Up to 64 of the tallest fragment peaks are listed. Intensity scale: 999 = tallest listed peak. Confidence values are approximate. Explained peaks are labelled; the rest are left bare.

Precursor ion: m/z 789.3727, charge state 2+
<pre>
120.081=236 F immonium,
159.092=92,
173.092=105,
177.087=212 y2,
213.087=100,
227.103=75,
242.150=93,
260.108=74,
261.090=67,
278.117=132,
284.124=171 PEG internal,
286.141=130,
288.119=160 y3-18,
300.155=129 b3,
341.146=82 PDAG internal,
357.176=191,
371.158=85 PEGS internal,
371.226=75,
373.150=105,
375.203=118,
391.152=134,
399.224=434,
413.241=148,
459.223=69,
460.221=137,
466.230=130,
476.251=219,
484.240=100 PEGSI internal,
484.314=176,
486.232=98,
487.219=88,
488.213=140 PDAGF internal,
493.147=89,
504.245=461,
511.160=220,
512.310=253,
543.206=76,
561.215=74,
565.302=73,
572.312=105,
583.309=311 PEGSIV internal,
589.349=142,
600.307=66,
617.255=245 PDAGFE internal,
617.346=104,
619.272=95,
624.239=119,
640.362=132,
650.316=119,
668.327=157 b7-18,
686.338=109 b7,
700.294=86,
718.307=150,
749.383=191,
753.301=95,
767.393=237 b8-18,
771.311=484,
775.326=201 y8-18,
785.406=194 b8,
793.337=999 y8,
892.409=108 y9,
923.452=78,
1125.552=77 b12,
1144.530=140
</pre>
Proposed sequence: TTPEGSIVPDAGFETG - 90%
Elemental formula: C68H104N16O27
Matched intensity: 38%
Cleavages seen: 5 of 15
Protein match: Dissimilatory adenylylsulfate reductase beta subunit (SAMN02745218_02690, A0A1M5D1G5)
Protein positions: 106-121
Observed mass: 1576.731 Da
Termini: one end was not made by the enzyme
Residues whose order the peaks leave open: T1-P3, E4-I7, P9-G12, F13-E14, T15-G16

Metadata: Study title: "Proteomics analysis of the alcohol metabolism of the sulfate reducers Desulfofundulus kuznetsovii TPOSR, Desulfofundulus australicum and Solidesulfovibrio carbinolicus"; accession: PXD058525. The sample: organism: Desulfofundulus kuznetsovii; strain: TPOSR; material: cells; genotype: wild type; treatment: electron donor: butanol; dose: 5 mM; medium: sulfate basal medium with cobalt and vitamin B12; time: mid-exponential phase; setting: 55 °C. Digestion protease: trypsin. Which instrument and fragmentation? Orbitrap Exploris 480 and HCD.